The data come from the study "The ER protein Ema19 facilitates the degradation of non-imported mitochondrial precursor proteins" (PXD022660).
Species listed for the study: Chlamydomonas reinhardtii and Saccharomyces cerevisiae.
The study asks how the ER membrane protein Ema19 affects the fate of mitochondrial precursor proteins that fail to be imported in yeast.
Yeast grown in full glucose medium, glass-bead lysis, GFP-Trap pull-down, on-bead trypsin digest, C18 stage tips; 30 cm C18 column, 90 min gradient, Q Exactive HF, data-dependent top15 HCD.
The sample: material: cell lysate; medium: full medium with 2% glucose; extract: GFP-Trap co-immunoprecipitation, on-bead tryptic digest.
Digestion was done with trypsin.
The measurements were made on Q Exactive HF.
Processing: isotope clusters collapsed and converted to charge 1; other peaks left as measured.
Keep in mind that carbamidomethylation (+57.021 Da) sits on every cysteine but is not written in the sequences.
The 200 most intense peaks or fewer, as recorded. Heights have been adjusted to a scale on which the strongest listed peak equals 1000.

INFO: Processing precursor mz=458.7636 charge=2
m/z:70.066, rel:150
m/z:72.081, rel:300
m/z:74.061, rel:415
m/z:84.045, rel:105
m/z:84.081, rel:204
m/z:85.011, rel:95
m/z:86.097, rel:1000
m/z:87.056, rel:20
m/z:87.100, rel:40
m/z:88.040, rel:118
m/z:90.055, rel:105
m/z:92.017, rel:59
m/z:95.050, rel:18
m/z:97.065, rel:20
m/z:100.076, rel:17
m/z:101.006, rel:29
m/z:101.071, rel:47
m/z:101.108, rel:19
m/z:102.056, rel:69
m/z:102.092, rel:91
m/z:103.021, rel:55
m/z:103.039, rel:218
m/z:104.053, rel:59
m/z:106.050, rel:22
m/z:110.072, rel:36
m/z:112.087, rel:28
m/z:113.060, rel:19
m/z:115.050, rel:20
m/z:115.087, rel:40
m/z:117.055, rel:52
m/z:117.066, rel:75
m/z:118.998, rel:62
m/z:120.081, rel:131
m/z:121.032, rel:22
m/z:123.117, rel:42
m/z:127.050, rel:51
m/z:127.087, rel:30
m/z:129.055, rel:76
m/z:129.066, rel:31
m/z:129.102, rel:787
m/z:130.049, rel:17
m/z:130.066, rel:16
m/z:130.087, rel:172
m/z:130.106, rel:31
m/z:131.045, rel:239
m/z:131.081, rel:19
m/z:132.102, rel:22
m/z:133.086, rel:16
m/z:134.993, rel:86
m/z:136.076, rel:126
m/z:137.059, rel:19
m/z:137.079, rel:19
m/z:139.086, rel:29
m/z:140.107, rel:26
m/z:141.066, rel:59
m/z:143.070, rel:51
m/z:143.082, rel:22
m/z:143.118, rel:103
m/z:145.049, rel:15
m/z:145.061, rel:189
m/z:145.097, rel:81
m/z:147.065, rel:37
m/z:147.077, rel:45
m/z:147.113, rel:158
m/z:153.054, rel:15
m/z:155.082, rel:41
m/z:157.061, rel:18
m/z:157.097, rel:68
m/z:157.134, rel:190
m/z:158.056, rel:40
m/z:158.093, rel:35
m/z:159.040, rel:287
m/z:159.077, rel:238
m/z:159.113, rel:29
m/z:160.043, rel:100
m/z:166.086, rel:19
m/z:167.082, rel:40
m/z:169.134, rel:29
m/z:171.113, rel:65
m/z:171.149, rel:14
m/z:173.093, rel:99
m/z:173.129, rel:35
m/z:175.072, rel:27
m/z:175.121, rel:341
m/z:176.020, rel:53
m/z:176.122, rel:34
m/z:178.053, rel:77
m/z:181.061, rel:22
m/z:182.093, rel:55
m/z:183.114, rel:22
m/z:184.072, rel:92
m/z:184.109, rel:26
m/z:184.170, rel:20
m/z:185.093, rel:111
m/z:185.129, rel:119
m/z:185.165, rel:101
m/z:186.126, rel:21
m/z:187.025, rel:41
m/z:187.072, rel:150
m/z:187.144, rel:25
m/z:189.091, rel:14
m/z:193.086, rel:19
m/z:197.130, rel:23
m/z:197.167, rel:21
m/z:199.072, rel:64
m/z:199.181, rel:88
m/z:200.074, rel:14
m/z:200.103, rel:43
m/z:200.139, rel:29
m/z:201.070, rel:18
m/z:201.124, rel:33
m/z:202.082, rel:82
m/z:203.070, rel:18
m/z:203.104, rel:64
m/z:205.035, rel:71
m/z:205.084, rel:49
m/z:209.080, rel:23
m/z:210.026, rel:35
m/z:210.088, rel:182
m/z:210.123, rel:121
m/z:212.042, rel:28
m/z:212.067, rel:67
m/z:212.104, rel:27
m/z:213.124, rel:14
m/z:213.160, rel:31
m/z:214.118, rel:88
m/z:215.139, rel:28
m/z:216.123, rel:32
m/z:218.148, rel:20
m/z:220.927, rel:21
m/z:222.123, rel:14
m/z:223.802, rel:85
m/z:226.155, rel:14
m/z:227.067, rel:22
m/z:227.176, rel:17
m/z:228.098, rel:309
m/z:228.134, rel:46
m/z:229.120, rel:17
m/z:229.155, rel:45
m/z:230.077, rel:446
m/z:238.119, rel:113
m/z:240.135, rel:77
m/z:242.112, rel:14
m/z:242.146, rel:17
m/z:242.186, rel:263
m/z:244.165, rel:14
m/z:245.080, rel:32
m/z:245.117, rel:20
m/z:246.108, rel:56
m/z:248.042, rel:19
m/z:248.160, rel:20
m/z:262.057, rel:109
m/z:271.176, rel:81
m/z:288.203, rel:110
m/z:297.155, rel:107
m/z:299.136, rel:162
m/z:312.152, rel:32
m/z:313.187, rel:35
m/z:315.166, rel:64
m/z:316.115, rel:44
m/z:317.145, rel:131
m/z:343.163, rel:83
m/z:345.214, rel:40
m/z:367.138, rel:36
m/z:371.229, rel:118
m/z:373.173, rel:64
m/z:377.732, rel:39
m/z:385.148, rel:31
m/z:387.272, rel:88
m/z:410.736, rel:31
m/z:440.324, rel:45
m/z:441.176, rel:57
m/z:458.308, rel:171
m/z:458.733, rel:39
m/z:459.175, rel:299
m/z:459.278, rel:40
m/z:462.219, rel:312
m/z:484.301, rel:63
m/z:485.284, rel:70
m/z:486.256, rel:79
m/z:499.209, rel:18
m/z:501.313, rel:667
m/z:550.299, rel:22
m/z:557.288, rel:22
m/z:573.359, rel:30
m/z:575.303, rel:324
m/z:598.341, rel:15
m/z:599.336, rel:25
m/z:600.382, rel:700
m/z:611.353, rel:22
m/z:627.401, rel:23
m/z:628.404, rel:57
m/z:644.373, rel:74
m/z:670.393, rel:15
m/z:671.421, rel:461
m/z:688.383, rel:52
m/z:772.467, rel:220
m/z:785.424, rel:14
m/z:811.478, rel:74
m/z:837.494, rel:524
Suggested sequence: [Carbamyl]-TTAVNVIR 85% / other 15%
Modifications: carbamylation on the N-terminus; Calculated monoisotopic mass: 915.5138 Da; Mass error: -1.2 ppm; Cleavages seen: 7 of 7; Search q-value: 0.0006; Protein match: Multifunctional protein URA2 (URA2, P07259); Location: 693-700; Protein's organism: Saccharomyces cerevisiae; Neutral mass: 915.513 Da
Fragment assignments: immonium L/I (86.097); y5 (600.382); y4 (501.313); y6 (671.421); immonium T (74.061); y1 (175.121); b2-18 (228.098); immonium V (72.081); y7 (772.467); b1 (145.061); b3-18 (299.136); b3 (317.145); y2 (288.203); y3 (387.272); y2-17 (271.176); a1 (117.066); b2 (246.108); immonium L/I isotope (87.100); y7-18^2+ (377.732); internal VNV (313.187); y1-17 (158.093); y1 isotope (176.122); immonium R-17 (112.087); immonium N (87.056)